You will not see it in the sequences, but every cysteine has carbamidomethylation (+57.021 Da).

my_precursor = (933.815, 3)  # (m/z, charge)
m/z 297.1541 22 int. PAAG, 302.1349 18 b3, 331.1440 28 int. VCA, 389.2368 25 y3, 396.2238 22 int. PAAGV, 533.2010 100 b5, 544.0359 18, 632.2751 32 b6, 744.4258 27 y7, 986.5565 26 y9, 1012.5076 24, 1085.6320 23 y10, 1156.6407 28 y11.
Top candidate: SDVCAVPAAGVVAEAM(ox)VAVELANAVLEK
P(correct): 90%
Lower-ranked matches: none in contention
Mods: oxidation on M16
Calculated monoisotopic mass: 2798.4194 Da
Share of listed intensity explained: 89%
Backbone bonds with an ion: 8 of 27
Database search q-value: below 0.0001
Precursor neutral mass: 2798.423 Da

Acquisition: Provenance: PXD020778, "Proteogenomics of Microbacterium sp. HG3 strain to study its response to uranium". Taxon: Microbacterium sp. Recorded for this sample: strain: HG3. Proteins were cut into peptides with trypsin. Mass spectrometer used: Q Exactive HF.